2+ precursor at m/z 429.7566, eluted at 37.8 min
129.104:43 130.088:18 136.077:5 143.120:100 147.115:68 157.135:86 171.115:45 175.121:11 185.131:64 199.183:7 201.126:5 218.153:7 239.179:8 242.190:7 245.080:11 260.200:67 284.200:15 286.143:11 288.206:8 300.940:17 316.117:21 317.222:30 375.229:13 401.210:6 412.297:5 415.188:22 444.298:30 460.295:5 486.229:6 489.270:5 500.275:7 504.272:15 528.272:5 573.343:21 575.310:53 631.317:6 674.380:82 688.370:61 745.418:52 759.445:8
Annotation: 129.104 = y1-H2O; 130.088 = y1-NH3; 143.120 = int(AV-CO); 147.115 = y1; 157.135 = a2; 171.115 = int(AV); 185.131 = b2; 242.190 = y2-H2O; 245.080 = int(ED); 260.200 = y2; 284.200 = b3; 316.117 = int(AED); 375.229 = y3; 415.188 = int(VAED); 504.272 = y4; 575.310 = y5; 674.380 = y6; 745.418 = y7
Ranked matches:
#1 LAVAEDIK - 99%
PTMs: none
Molecular formula: C38H67N9O13
Calculated monoisotopic mass: 857.4858 Da
Precursor error: +14.9 ppm
Share of listed intensity explained: 74%
Order not fixed by the main ion series: none

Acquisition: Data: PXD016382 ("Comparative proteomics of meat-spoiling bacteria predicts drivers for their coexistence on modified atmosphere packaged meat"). Sample details: material: bacterial cells; medium: meat simulation medium; time: exponential growth phase. The protease used was trypsin. Spectra from Q Exactive HF-X, fragmentation method HCD.